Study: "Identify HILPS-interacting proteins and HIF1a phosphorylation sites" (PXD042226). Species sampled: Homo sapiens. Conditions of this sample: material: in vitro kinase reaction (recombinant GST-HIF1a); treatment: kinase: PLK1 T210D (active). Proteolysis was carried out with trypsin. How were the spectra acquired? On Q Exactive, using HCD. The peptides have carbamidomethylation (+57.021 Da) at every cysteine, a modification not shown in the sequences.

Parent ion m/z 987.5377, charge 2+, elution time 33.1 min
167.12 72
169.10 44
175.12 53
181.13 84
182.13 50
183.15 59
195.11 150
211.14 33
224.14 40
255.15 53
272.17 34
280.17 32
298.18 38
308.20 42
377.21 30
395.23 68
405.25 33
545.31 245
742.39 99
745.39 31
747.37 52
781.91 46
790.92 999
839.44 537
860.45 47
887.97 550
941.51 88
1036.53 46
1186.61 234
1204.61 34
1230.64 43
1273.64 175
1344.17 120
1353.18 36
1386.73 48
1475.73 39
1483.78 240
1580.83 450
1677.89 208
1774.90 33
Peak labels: {"y1 +R": 175.12, "y2 +P": 272.17, "y5 +VSS": 545.31, "y7 +SD": 747.37, "y8 +L": 860.45, "y11 +PTQ": 1186.61, "y12 +S": 1273.64, "y13 +I": 1386.73, "y14 +P": 1483.78, "y14^2+": 742.39, "y15 +P": 1580.83, "y15^2+": 790.92, "y16 +P": 1677.89, "y16^2+": 839.44, "y17^2+ +P": 887.97, "y2-17": 255.15, "y15-18^2+": 781.91, "b2-18": 182.13, "b3-17": 280.17, "b4-17": 377.21, "internal PP-28": 167.12, "internal AP": 169.10, "internal PI-28": 183.15, "internal PP": 195.11, "internal PI": 211.14, "internal PIS": 298.18, "internal PPI": 308.20, "internal PPIS": 395.23, "internal PPPI": 405.25}
Candidate sequences:
  KAPPPPISPTQLSDVSSPR: 99%
PTMs: none | Explained intensity: 89% | From protein: Ankycorbin (RAI14, Q9P0K7) | Position in protein: 274-292 | Residues the ladder does not order: K1-A2, P9-Q11, S13-D14, V15-S17